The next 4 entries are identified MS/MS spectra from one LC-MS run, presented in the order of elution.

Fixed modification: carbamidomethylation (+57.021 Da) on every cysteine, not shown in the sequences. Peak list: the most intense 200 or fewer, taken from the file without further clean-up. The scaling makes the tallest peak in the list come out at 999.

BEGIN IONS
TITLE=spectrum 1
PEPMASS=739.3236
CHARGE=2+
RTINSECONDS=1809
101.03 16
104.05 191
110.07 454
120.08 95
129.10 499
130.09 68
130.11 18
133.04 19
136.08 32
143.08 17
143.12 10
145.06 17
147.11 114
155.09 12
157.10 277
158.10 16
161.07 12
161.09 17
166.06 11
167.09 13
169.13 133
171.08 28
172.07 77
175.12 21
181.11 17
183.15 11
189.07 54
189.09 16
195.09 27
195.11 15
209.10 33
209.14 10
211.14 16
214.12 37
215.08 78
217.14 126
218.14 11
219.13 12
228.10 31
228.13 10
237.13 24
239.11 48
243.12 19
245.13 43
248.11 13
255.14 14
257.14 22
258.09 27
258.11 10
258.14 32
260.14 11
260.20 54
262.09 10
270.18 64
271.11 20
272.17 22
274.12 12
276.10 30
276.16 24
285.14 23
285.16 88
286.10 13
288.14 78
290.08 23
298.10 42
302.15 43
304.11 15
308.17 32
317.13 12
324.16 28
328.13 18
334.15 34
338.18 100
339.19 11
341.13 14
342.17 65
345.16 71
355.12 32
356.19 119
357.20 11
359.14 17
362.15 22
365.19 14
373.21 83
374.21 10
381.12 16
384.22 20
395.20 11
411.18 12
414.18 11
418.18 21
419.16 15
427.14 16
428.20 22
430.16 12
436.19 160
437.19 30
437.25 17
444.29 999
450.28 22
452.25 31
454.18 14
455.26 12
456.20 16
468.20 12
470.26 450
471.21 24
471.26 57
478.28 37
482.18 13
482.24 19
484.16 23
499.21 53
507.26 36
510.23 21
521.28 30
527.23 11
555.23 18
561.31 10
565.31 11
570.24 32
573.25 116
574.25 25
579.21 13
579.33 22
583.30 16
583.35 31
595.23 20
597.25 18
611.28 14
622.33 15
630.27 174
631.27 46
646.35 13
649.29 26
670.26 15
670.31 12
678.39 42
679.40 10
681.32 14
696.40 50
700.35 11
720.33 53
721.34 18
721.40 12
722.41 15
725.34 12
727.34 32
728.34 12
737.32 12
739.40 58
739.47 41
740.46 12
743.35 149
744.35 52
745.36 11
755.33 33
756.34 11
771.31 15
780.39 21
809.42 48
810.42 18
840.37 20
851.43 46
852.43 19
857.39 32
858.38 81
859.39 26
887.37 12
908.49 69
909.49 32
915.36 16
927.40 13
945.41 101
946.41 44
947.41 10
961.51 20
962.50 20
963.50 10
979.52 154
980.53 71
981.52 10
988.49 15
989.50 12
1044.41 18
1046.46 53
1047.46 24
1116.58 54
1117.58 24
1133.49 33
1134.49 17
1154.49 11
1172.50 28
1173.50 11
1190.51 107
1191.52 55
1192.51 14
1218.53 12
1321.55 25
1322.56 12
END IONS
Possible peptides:
1. [+43.0058]-LMGSTSDLGHCEK (near certain)
Protein: Bifunctional phosphoribosylaminoimidazole carboxylase/phosphoribosylaminoimidazole succinocarboxamide synthetase (PAICS, P22234); Residues: 271-283; Measured neutral mass: 1476.633 Da
Assignments:
mz,ion
104.05,imm. M
110.07,imm. H
129.10,a1
130.09,y1-NH3
130.11,a1 iso1
133.04,imm. C(cam)
147.11,y1
157.10,b1
158.10,b1 iso1
258.09,int(MGS-H2O)
258.14,y2-H2O
260.14,a2
276.10,int(MGS)
276.16,y2
286.10,int(TSD-H2O)
288.14,b2
304.11,int(TSD)
308.17,int(LGH)
345.16,b3
355.12,int(GHC)
414.18,b4-H2O
418.18,y3-H2O
419.16,y3-NH3
427.14,int(HCE)
436.19,y3
437.19,y3 iso1
468.20,int(LGHC)
484.16,int(GHCE)
555.23,y4-H2O
573.25,y4
574.25,y4 iso1
630.27,y5
631.27,y5 iso1
725.34,y6-H2O
743.35,y6
744.35,y6 iso1
745.36,y6 iso2
840.37,y7-H2O
858.38,y7
859.39,y7 iso1
927.40,y8-H2O
945.41,y8
946.41,y8 iso1
947.41,y8 iso2
1046.46,y9
1047.46,y9 iso1
1133.49,y10
1134.49,y10 iso1
1172.50,y11-H2O
1173.50,y11-H2O iso1
1190.51,y11
1191.52,y11 iso1
1192.51,y11 iso2
1321.55,y12
1322.56,y12 iso1

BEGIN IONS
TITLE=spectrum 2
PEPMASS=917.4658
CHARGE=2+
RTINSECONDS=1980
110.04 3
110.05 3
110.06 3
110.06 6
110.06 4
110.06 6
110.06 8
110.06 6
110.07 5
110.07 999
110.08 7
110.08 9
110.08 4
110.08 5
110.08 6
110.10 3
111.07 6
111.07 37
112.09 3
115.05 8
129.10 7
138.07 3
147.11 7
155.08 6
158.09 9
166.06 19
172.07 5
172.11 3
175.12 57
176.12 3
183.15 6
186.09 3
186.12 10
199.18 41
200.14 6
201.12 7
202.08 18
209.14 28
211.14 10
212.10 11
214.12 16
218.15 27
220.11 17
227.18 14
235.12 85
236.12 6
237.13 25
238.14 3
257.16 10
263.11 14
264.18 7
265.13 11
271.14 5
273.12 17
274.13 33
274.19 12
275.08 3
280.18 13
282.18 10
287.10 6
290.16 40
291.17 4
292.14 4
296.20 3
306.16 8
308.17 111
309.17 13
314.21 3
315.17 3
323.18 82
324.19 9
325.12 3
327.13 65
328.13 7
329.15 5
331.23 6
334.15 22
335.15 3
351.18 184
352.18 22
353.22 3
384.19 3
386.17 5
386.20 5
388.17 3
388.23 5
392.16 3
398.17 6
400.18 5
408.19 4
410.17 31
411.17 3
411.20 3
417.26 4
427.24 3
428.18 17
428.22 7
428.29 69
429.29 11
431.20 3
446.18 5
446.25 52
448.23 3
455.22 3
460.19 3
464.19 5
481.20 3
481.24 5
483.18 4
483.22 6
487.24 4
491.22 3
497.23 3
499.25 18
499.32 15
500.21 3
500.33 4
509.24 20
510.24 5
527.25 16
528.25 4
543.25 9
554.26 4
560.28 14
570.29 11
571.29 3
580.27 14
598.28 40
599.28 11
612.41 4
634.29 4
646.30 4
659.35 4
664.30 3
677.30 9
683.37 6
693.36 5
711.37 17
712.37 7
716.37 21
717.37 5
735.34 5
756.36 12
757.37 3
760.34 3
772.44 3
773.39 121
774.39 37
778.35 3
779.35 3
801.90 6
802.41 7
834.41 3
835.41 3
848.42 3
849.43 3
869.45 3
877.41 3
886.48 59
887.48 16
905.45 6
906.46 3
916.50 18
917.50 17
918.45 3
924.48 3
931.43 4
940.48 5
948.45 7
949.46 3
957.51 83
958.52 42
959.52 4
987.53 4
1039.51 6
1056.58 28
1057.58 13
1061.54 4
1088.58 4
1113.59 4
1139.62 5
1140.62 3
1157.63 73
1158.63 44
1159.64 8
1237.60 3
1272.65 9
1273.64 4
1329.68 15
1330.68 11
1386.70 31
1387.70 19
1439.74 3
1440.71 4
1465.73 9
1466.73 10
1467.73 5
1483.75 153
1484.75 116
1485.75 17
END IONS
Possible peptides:
1. [+43.0058]-AVHPGGDTVAIGGVDGNVR (near certain)
Protein: WD repeat-containing protein 1 (WDR1, O75083); Residues: 452-470; Measured neutral mass: 1832.917 Da
Assignments:
mz,ion
110.07,imm. H
112.09,imm. R-NH3
115.05,b1
155.08,int(PG)
158.09,y1-NH3
172.07,int(GN)
175.12,y1
176.12,y1 iso1
186.12,a2
201.12,int(TV)
209.14,int(VH-CO)
212.10,int(PGG)
214.12,b2
235.12,int(HP)
236.12,int(HP) iso1
237.13,int(VH)
238.14,int(VH) iso1
257.16,y2-NH3
271.14,int(GNV)
274.19,y2
287.10,int(DGN)
292.14,int(HPG)
323.18,a3
324.19,a3 iso1
327.13,int(PGGD)
328.13,int(PGGD) iso1
329.15,int(GGVD)
351.18,b3
352.18,b3 iso1
386.17,int(VDGN)
388.23,y3
427.24,y4-H2O
428.18,int(PGGDT)
428.22,y4-NH3
448.23,b4
487.24,b5-H2O
527.25,int(PGGDTV)
528.25,int(PGGDTV) iso1
543.25,y5-NH3
560.28,y5
659.35,y6
677.30,b7
716.37,y7
717.37,y7 iso1
756.36,y8-NH3
757.37,y8-NH3 iso1
760.34,b8-H2O
773.39,y8
774.39,y8 iso1
778.35,b8
801.90,y17-H2O^2
802.41,y17-H2O^2 iso1
849.43,a9
869.45,y9-NH3
877.41,b9
886.48,y9
887.48,y9 iso1
940.48,y10-NH3
948.45,b10
949.46,b10 iso1
957.51,y10
958.52,y10 iso1
959.52,y10 iso2
1056.58,y11
1057.58,y11 iso1
1061.54,b11
1139.62,y12-H2O
1140.62,y12-H2O iso1
1157.63,y12
1158.63,y12 iso1
1159.64,y12 iso2
1272.65,y13
1329.68,y14
1330.68,y14 iso1
1386.70,y15
1387.70,y15 iso1
1465.73,y16-H2O
1466.73,y16-NH3
1467.73,y16-NH3 iso1
1483.75,y16
1484.75,y16 iso1
1485.75,y16 iso2

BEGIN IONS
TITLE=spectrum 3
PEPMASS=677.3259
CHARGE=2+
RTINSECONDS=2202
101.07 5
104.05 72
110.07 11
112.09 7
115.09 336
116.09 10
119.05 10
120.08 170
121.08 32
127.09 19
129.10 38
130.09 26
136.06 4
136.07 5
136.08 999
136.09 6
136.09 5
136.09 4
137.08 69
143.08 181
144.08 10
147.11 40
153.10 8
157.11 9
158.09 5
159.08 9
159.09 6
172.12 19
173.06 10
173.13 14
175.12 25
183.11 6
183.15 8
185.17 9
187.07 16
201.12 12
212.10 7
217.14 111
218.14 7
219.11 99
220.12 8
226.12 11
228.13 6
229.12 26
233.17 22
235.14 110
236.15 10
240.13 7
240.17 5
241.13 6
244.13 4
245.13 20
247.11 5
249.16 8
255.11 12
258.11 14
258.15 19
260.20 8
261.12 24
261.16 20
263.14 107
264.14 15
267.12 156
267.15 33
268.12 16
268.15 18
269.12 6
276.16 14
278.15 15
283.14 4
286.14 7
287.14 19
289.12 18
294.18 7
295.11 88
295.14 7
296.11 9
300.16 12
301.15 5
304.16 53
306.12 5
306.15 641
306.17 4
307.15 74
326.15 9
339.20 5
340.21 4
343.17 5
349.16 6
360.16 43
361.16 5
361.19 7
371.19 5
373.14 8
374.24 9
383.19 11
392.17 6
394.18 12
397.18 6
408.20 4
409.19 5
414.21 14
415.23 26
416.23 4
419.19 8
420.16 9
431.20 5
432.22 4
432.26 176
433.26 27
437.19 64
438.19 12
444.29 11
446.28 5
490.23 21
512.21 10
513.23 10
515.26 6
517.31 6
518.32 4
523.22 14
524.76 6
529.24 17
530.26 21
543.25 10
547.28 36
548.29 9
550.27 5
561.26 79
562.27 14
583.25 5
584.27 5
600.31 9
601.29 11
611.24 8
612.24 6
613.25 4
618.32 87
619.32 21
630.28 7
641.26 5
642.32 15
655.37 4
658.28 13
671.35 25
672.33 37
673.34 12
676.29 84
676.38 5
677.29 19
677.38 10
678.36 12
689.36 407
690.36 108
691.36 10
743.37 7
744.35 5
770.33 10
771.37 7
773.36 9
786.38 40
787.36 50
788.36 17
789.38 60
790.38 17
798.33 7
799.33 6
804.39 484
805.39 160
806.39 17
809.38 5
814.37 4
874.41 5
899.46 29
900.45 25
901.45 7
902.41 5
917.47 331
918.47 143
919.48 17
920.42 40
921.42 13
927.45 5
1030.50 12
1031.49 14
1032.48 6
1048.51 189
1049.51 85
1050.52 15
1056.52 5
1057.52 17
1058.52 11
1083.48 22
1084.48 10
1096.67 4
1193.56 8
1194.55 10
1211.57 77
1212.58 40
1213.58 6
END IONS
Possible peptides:
1. [+43.0058]-VYMIDAADREK (near certain)
Protein: ADP-ribosylation factor-like protein 8B (ARL8B, Q9NVJ2); Residues: 93-103; Measured neutral mass: 1352.637 Da
Assignments:
mz,ion
104.05,imm. M
112.09,imm. R-NH3
115.09,a1
116.09,a1 iso1
129.10,y1-H2O
130.09,y1-NH3
136.08,imm. Y
143.08,b1
144.08,b1 iso1
147.11,y1
159.08,int(DA-CO)
187.07,int(DA)
201.12,int(ID-CO)
217.14,int(MI-CO)
218.14,int(MI-CO) iso1
229.12,int(ID)
245.13,int(MI)
258.11,int(DAA)
258.15,y2-H2O
267.12,int(YM-CO)
268.12,int(YM-CO) iso1
269.12,int(YM-CO) iso2
276.16,y2
278.15,a2
295.11,int(YM)
296.11,int(YM) iso1
300.16,int(IDA)
301.15,y5-NH3^2
306.15,b2
307.15,b2 iso1
343.17,int(ADR)
360.16,int(MID)
361.16,int(MID) iso1
371.19,int(IDAA)
373.14,int(DAAD)
394.18,y7-NH3^2
408.20,int(YMI)
409.19,a3
414.21,int(AADR)
415.23,y3-NH3
416.23,y3-NH3 iso1
431.20,int(MIDA)
432.26,y3
433.26,y3 iso1
437.19,b3
438.19,b3 iso1
523.22,int(YMID)
524.76,y9^2
530.26,y4-NH3
547.28,y4
548.29,y4 iso1
550.27,b4
600.31,y5-H2O
601.29,y5-NH3
618.32,y5
619.32,y5 iso1
671.35,y6-H2O
672.33,y6-NH3
673.34,y6-NH3 iso1
689.36,y6
690.36,y6 iso1
691.36,y6 iso2
786.38,y7-H2O
787.36,y7-NH3
788.36,y7-NH3 iso1
804.39,y7
805.39,y7 iso1
806.39,y7 iso2
899.46,y8-H2O
900.45,y8-NH3
901.45,y8-NH3 iso1
917.47,y8
918.47,y8 iso1
919.48,y8 iso2
1030.50,y9-H2O
1031.49,y9-NH3
1032.48,y9-NH3 iso1
1048.51,y9
1049.51,y9 iso1
1050.52,y9 iso2
1193.56,y10-H2O
1194.55,y10-NH3
1211.57,y10
1212.58,y10 iso1
1213.58,y10 iso2

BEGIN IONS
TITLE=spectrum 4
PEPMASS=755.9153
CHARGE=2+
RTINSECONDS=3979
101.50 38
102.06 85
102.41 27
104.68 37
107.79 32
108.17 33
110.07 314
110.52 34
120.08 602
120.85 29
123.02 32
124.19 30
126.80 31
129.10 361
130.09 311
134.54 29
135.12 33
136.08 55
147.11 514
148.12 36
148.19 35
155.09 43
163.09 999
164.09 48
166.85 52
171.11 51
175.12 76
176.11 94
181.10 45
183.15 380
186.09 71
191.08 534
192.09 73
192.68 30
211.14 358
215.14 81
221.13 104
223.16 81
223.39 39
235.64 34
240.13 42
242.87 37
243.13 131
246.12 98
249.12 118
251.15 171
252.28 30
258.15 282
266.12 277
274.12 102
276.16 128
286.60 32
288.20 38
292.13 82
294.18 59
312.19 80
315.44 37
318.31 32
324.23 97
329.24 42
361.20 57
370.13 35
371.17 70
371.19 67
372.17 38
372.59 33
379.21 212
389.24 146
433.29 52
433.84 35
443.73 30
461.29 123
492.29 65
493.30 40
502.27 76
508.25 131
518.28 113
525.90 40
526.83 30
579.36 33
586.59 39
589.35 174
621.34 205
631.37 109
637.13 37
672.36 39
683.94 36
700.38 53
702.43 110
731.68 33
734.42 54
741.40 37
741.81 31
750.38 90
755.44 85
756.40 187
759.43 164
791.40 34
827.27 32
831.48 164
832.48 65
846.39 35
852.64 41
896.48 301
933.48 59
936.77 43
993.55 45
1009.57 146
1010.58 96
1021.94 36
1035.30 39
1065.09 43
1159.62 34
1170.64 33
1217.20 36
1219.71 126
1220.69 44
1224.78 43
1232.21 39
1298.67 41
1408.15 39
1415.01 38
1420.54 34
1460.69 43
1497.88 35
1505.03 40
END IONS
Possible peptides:
1. [+43.0058]-FTPLLHQIELEK (near certain)
Protein: Glucose-6-phosphate 1-dehydrogenase (G6PD, P11413); Residues: 465-476; Measured neutral mass: 1509.816 Da
Assignments:
mz,ion
102.06,imm. E
110.07,imm. H
120.08,imm. F
129.10,y1-H2O
130.09,y1-NH3
147.11,y1
148.12,y1 iso1
163.09,a1
164.09,a1 iso1
183.15,int(PL-CO)
191.08,b1
192.09,b1 iso1
211.14,int(PL)
215.14,int(IE-CO)
223.16,int(LH-CO)
243.13,int(IE)
251.15,int(LH)
258.15,y2-H2O
266.12,int(HQ)
274.12,b2-H2O
276.16,y2
292.13,b2
294.18,int(TPL-H2O)
312.19,int(TPL)
324.23,int(PLL)
371.17,b3-H2O
371.19,int(QIE)
379.21,int(LHQ)
389.24,y3
461.29,int(PLLH)
492.29,int(LLHQ)
502.27,b4
508.25,int(HQIE)
518.28,y4
589.35,int(PLLHQ)
631.37,y5
702.43,int(PLLHQI)
759.43,y6
896.48,y7
993.55,b8
1009.57,y8
1010.58,y8 iso1
1219.71,y10

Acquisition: Species of origin: Homo sapiens. Experimental condition: clinical group: histologically normal; time: adult; material: monocytes; extract: basic reversed-phase peptide fractionation; method: basic reversed-phase fractionation, LTQ Orbitrap Velos; fraction: 16. Precursors were fragmented using HCD.